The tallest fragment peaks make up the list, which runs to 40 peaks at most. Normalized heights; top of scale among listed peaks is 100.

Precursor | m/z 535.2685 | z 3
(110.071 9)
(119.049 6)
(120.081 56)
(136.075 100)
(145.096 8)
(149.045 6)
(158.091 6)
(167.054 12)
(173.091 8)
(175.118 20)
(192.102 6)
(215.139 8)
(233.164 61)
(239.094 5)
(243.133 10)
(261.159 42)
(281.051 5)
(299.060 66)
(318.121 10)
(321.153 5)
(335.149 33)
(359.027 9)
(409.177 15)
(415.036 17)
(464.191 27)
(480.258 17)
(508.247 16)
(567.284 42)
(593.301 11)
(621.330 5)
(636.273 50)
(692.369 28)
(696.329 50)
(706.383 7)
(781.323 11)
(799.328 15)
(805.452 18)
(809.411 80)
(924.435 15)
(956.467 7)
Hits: {"VGDHVIALYTAEC[Carbamidomethyl]R": "99%"}
Chemical formula: C69H110N20O22S; Calculated monoisotopic mass: 1602.7824 Da; Precursor error: +0.8 ppm; Matched intensity: 39%; Bond coverage: 9 of 13; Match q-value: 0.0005; Protein: S-(hydroxymethyl)glutathione dehydrogenase (DASC09_012370, A0AAV5QGK2); Position in protein: 91-104; Measured neutral mass: 1602.784 Da; Residues the ladder does not order: V1-H4, T10-A11
Fragment assignments:
110.071 → imm H
136.075 → imm Y
158.091 → y1-NH3
175.118 → y1
318.121 → y2-NH3
335.149 → y2
409.177 → b4
464.191 → y3
508.247 → b5
621.330 → b6
636.273 → y5
692.369 → b7
781.323 → y6-H2O
799.328 → y6
805.452 → b8

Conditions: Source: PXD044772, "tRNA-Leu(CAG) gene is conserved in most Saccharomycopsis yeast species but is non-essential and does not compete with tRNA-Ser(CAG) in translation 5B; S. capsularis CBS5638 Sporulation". The biological material was derived from Saccharomycopsis capsularis. The sample: strain: CBS5638; material: cells; treatment: sporulation; time: 24 days; medium: YM agar. The peptides result from digestion with trypsin. Instrument: Q Exactive. Processing: isotope clusters collapsed and converted to charge 1; other peaks left as measured.